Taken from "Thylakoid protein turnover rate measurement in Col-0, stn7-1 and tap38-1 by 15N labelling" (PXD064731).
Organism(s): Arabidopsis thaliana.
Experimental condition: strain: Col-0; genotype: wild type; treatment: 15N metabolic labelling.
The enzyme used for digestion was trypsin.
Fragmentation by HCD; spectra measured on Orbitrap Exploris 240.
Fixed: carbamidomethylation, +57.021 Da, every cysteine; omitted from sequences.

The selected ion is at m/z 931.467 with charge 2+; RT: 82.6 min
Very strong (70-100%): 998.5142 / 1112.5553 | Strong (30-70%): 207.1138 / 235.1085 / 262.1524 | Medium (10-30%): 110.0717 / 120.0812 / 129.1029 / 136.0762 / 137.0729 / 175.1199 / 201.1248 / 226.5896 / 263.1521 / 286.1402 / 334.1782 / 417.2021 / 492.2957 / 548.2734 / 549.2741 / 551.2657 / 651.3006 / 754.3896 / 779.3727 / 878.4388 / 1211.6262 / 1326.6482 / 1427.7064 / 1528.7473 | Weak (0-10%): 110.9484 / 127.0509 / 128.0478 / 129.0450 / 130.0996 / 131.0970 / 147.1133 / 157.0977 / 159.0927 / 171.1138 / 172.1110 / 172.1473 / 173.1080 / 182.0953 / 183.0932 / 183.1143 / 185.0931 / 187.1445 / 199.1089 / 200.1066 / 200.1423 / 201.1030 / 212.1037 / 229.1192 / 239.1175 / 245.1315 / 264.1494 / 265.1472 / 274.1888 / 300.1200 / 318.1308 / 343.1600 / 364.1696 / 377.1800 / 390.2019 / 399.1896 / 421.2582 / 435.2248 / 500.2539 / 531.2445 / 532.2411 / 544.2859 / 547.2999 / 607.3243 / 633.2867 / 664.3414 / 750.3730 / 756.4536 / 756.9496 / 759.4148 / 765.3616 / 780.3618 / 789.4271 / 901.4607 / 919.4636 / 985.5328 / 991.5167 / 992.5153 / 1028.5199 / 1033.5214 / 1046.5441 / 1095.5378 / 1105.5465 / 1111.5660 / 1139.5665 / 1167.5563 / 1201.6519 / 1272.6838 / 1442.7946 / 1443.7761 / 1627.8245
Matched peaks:
* 120.08 = imm F
* 175.12 = y1
* 183.11 = int. VT-H2O
* 201.12 = int. VT
* 207.11 = a2
* 212.10 = int. NP
* 235.11 = b2
* 245.13 = int. PF
* 274.19 = y2
* 300.12 = int. TTD-H2O
* 318.13 = int. TTD
* 334.18 = b3
* 417.20 = int. VTTD
* 421.26 = y3
* 435.22 = b4
* 492.30 = y4
* 548.27 = y9-NH3^2
* 607.32 = y5
* 633.29 = b6-H2O
* 651.30 = b6
* 750.37 = b7
* 754.39 = y6
* 901.46 = y7
* 998.51 = y8
* 1095.54 = y9-NH3
* 1112.56 = y9
* 1211.63 = y10
* 1326.65 = y11
* 1427.71 = y12
* 1528.75 = y13
* 1627.82 = y14
Candidate: SFVTTDVNPFFDAFVR
Estimated confidence: 0.99
Modified residues: none | Elemental formula: C88H124N20O25 | Calculated mass: 1860.9046 Da | Share of listed intensity explained: 53% | Bonds covered: 14 of 15 | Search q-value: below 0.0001 | Precursor neutral mass: 1860.919 Da | Residues whose order the peaks leave open: S1-F2